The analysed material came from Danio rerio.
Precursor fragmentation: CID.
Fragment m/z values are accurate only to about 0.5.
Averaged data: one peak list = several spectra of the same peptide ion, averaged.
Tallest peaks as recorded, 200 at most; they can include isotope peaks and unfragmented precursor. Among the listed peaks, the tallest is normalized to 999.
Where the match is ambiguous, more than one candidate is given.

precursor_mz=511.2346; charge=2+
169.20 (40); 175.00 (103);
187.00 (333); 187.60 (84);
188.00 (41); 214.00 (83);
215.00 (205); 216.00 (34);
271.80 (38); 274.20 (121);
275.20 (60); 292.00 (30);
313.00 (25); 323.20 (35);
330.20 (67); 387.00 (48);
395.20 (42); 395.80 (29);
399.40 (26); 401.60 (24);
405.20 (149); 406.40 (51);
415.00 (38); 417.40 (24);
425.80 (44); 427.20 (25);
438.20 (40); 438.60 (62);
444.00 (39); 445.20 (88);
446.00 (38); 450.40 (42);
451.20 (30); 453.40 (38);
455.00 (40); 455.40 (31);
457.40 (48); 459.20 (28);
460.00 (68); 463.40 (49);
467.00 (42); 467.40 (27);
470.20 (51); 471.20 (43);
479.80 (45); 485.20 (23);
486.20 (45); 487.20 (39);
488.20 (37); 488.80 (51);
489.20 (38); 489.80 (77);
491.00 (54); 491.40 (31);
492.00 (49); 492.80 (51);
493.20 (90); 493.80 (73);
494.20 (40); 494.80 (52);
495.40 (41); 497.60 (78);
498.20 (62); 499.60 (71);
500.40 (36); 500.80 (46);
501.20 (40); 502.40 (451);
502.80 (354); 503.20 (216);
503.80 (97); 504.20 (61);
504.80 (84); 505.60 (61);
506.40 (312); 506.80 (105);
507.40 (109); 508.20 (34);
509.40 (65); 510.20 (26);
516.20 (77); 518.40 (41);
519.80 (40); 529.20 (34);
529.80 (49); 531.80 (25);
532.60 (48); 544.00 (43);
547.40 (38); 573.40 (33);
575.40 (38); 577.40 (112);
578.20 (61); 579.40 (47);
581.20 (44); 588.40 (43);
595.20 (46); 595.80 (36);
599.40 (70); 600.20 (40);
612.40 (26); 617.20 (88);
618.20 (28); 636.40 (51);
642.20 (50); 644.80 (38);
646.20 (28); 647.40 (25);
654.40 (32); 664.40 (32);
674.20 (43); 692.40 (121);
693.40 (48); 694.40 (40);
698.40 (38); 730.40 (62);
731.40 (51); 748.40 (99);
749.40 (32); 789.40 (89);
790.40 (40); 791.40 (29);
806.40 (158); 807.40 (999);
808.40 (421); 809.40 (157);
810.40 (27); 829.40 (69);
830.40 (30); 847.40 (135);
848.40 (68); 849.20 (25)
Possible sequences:
1. DVDDATMVR 99%
Chemical formula: C40H68N12O17S
Monoisotopic mass: 1020.4546 Da
Share of listed intensity explained: 42%
Bonds covered: 7 of 8
Residues whose order the peaks leave open: D1-V2
Labelled peaks:
175.00	y1+
187.00	a2+
215.00	b2+
274.20	y2+
330.20	b3+
405.20	y3+
406.40	y3+ iso1
445.20	b4+
502.40	parent-H2O++
506.40	y4+
516.20	b5+
577.40	y5+
617.20	b6+
618.20	b6+ iso1
692.40	y6+
693.40	y6+ iso1
748.40	b7+
749.40	b7+ iso1
789.40	y7-H2O+
807.40	y7+
808.40	y7+ iso1
847.40	b8+
848.40	b8+ iso1